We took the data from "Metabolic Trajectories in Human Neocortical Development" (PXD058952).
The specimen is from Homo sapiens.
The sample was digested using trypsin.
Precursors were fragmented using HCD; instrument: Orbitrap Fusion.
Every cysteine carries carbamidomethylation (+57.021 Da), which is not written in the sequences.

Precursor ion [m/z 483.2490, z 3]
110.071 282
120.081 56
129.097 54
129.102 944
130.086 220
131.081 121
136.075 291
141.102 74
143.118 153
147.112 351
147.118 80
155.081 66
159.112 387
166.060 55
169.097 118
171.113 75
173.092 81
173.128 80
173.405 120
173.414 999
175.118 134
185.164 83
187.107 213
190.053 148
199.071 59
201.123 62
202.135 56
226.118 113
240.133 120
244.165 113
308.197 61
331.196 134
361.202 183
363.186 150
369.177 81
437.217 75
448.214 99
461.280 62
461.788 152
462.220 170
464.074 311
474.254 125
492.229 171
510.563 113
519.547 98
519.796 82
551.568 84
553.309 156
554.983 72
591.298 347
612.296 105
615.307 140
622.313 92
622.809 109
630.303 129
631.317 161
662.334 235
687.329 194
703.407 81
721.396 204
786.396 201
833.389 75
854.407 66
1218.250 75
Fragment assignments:
147.112,y1 +K
363.186,y3 +SE
492.229,y4 +E
591.298,y5 +V
662.334,y6 +A
631.317,y11^2+
187.107,b2 +SV
687.329,b6
786.396,b7 +V
129.102,y1-H2O
130.086,y1-NH3
173.092,y3-H2O^2+
622.313,y11-H2O^2+
622.809,y11-NH3^2+
169.097,b2-H2O
159.112,a2
First choice: SVEKENVAVESEK [0.99]
PTMs: none
Molecular formula: C60H102N16O25
Theoretical neutral mass: 1446.7202 Da
Error: +3.4 ppm
Share of listed intensity explained: 39%
Cleavages seen: 7 of 12
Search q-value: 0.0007
Species: Homo sapiens